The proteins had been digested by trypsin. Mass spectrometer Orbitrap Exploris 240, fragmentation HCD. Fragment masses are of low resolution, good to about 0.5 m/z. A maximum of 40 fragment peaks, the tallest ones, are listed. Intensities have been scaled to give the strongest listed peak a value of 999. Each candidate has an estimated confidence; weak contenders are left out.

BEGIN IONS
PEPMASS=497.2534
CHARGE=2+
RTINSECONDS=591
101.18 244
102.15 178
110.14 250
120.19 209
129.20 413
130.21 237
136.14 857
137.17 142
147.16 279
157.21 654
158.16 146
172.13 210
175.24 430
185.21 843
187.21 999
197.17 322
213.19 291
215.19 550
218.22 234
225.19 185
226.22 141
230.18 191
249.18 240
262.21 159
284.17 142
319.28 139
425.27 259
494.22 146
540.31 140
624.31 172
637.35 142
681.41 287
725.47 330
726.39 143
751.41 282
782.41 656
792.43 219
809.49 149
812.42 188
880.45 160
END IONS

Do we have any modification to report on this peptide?
No modifications to list.

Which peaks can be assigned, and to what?
imm. F 120.19 | y1-H2O 129.20 | y1 147.16 | a2 157.21 | b2 185.21 | y2 218.22 | y4 494.22 | y7-NH3 792.43 | y7 809.49 | y8 880.45

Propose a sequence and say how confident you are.
LANNSFEAK (prob. 0.99)

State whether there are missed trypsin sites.
No site was missed.

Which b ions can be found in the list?
b2.